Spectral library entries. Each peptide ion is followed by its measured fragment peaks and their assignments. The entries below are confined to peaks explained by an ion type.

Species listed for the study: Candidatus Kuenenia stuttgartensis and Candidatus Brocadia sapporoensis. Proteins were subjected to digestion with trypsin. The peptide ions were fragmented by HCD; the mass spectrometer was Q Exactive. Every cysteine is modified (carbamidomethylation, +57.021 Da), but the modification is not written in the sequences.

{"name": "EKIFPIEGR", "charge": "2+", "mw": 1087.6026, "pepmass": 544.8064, "mzs": [120.0808, 158.0921, 175.1185, 183.1488, 211.1434, 232.1397, 240.1335, 258.1442, 340.1856, 353.2173, 371.2278, 474.2662, 554.2922, 571.3185, 718.3867, 831.4699], "intensities": [66, 16, 38, 12, 8, 30, 76, 18, 6, 21, 27, 8, 6, 100, 68, 50], "ion": ["immonium F", "y1-NH3", "y1", "int. PI-CO", "int. PI", "y2", "b2-H2O", "b2", "int. PIE", "b3-H2O", "b3", "y4", "y5-NH3", "y5", "y6", "y7"]}
Assignment confidence: 0.99

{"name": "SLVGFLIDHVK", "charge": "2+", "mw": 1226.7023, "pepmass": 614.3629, "mzs": [86.0974, 110.0721, 120.0815, 129.1030, 130.0869, 147.1134, 173.1293, 185.1657, 201.1242, 213.1606, 229.1182, 237.1371, 253.0948, 304.1653, 318.1824, 352.1635, 366.1784, 383.2413, 498.2701, 611.3556, 724.4390, 928.5284, 1027.5947], "intensities": [100, 22, 36, 28, 9, 14, 89, 16, 84, 10, 6, 8, 6, 5, 5, 5, 5, 15, 10, 12, 10, 21, 7], "ion": ["immonium L/I", "immonium H", "immonium F", "y1-H2O", "y1-NH3", "y1", "a2", "int. LV-CO", "b2", "int. LV", "int. ID", "int. HV", "int. DH", "int. VGF", "int. GFL", "int. DHV", "int. IDH", "y3", "y4", "y5", "y6", "y8", "y9"]}
Assignment confidence: 0.99

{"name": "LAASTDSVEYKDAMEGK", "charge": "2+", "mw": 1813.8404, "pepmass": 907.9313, "mzs": [129.1027, 130.0863, 136.0758, 147.1129, 157.1342, 159.0766, 185.1293, 204.1354, 256.1667, 286.1042, 304.1138, 315.1677, 333.1795, 464.2201, 535.2598, 650.2859, 778.3851, 780.3624, 941.4396, 1052.4673, 1070.4851, 1169.5647, 1256.5928, 1371.6351, 1472.6387], "intensities": [66, 11, 30, 23, 44, 11, 100, 57, 29, 16, 17, 25, 22, 15, 28, 31, 22, 11, 34, 10, 39, 17, 20, 14, 17], "ion": ["y1-H2O", "y1-NH3", "immonium Y", "y1", "a2", "int. AS", "b2", "y2", "b3", "int. STD-H2O", "int. STD", "y3-H2O", "y3", "y4", "y5", "y6", "y7", "y14²⁺", "y8", "y9-H2O", "y9", "y10", "y11", "y12", "y13"]}
Assignment confidence: 0.99

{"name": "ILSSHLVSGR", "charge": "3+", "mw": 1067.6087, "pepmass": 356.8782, "mzs": [86.0974, 110.0720, 175.1199, 199.1812, 225.0992, 312.1300, 319.1734, 334.6967, 418.2424, 421.7272, 514.3019, 531.3272], "intensities": [100, 13, 6, 6, 2, 3, 3, 6, 10, 2, 3, 10], "ion": ["immonium L/I", "immonium H", "y1", "a2", "int. SH", "int. SSH", "y3", "y6²⁺", "y4", "y8²⁺", "y5-NH3", "y5"]}
Assignment confidence: 0.99